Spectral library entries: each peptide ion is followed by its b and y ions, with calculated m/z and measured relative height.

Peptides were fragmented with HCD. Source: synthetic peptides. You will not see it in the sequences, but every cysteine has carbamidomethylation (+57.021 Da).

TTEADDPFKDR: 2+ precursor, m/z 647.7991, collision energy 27
• 175.119 ... 12 = y1
• 203.103 ... 33 = b2
• 290.146 ... 7 = y2
• 331.685 ... 5 = y5^2+
• 332.145 ... 13 = b3
• 389.198 ... 5 = y6^2+
• 403.182 ... 9 = b4
• 418.241 ... 4 = y3
• 446.712 ... 3 = y7^2+
• 482.230 ... 25 = y8^2+
• 518.209 ... 9 = b5
• 546.751 ... 63 = y9^2+
• 565.309 ... 3 = y4
• 597.275 ... 38 = y10^2+
• 633.236 ... 20 = b6
• 662.362 ... 100 = y5
• 777.389 ... 28 = y6
• 892.416 ... 35 = y7
• 963.453 ... 43 = y8
• 1092.496 ... 48 = y9
• 1120.479 ... 11 = b10
• 1193.543 ... 2 = y10

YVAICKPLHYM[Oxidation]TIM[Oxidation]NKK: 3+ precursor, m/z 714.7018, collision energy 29
• 147.113 ... 20 = y1
• 263.139 ... 79 = b2
• 334.176 ... 51 = b3
• 599.291 ... 13 = y9^2+
• 696.844 ... 10 = b11^2+
• 704.360 ... 29 = y11^2+
• 768.407 ... 28 = y12^2+
• 848.423 ... 68 = y13^2+
• 897.453 ... 10 = y7
• 904.965 ... 42 = y14^2+
• 940.483 ... 100 = y15^2+
• 1060.517 ... 11 = y8
• 1407.712 ... 15 = y11

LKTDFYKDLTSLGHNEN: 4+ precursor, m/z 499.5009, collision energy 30
• 133.061 ... 100 = y1
• 242.186 ... 42 = b2
• 342.159 ... 11 = y6^2+
• 343.234 ... 9 = b3
• 458.261 ... 22 = b4
• 506.261 ... 17 = b8^2+
• 513.205 ... 15 = y4
• 562.803 ... 32 = b9^2+
• 570.227 ... 70 = y5
• 578.633 ... 20 = b15^3+
• 605.329 ... 30 = b5
• 613.327 ... 14 = b10^2+
• 621.648 ... 29 = b16^3+
• 656.843 ... 21 = b11^2+
• 683.311 ... 19 = y6
• 768.393 ... 16 = b6
• 769.368 ... 11 = y13^2+
• 770.343 ... 24 = y7
• 896.488 ... 8 = b7